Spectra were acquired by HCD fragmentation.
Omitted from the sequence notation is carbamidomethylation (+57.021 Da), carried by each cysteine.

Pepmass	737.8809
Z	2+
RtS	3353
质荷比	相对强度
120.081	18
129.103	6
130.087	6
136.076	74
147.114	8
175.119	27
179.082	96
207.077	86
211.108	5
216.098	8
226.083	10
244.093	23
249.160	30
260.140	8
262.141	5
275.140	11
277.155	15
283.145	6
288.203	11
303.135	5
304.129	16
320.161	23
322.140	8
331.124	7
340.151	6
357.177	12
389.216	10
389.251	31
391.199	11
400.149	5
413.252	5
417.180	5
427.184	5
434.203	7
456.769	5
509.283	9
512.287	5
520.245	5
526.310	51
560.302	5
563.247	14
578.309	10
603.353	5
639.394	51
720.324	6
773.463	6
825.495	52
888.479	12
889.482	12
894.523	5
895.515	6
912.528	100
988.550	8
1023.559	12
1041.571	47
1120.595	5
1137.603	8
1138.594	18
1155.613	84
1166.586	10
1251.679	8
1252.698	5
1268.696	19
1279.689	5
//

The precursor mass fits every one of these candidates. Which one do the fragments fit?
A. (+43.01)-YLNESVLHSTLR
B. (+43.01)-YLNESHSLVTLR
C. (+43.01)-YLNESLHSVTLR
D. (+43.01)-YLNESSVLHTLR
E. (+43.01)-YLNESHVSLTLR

D fits best. b and y ions matched in the spectrum: 15 for A, 15 for B, 15 for C, 17 for D and 15 for E.

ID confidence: 90%
Fragment annotation:
136.08 → Y immonium
175.12 → y1
179.08 → a1
207.08 → b1
216.10 → NE-CO internal
226.08 → NE-H2O internal
244.09 → NE internal
288.20 → y2
320.16 → b2
331.12 → NES internal
357.18 → LNE internal
389.25 → y3
413.25 → y7^2
417.18 → b3-NH3
434.20 → b3
456.77 → y8^2
509.28 → y4-NH3
512.29 → y9-H2O^2
526.31 → y4
563.25 → b4
578.31 → y10^2
639.39 → y5
825.50 → y7
894.52 → y8-H2O
912.53 → y8
1023.56 → y9-H2O
1041.57 → y9
1137.60 → y10-H2O
1138.59 → y10-NH3
1155.61 → y10
1251.68 → y11-NH3
1268.70 → y11